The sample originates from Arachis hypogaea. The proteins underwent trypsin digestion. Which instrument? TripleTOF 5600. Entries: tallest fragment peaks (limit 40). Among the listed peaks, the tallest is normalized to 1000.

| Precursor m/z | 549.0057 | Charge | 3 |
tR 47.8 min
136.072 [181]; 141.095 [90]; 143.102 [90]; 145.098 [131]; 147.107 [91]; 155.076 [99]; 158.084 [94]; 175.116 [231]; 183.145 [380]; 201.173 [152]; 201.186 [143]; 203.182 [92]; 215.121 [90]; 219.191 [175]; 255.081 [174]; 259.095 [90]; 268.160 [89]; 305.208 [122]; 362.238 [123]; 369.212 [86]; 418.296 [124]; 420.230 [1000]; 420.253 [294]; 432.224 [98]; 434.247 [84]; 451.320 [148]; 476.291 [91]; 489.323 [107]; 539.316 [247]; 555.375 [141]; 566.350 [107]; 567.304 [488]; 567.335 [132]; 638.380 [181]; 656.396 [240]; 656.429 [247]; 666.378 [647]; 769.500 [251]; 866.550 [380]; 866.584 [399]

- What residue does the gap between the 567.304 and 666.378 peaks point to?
  The residue mass of valine (V) is 99.068, which matches the gap of 99.074.

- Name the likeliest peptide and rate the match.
  [+304.2054]-DFVIPITGPLIR (99%)

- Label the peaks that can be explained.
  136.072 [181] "unknown"; 141.095 [90] "unknown"; 143.102 [90] "unknown"; 145.098 [131] "unknown"; 147.107 [91] "unknown"; 155.076 [99] "unknown"; 158.084 [94] "unknown"; 175.116 [231] "y1+"; 183.145 [380] "unknown"; 201.173 [152] "unknown"; 201.186 [143] "unknown"; 203.182 [92] "unknown"; 215.121 [90] "unknown"; 219.191 [175] "unknown"; 255.081 [174] "unknown"; 259.095 [90] "unknown"; 268.160 [89] "unknown"; 305.208 [122] "unknown"; 362.238 [123] "unknown"; 369.212 [86] "internal PITG"; 418.296 [124] "unknown"; 420.230 [1000] "unknown"; 420.253 [294] "unknown"; 432.224 [98] "unknown"; 434.247 [84] "unknown"; 451.320 [148] "unknown"; 476.291 [91] "unknown"; 489.323 [107] "unknown"; 539.316 [247] "a2+"; 555.375 [141] "unknown"; 566.350 [107] "unknown"; 567.304 [488] "b2+"; 567.335 [132] "unknown"; 638.380 [181] "a3+"; 656.396 [240] "y6+"; 656.429 [247] "unknown"; 666.378 [647] "b3+"; 769.500 [251] "y7+"; 866.550 [380] "y8+"; 866.584 [399] "unknown"

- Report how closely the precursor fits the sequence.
  The calculated m/z comes out at 549.0045, for an error of +2.1 ppm.

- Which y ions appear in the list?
  y1, y6, y7 and y8.

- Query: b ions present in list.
  b2 and b3.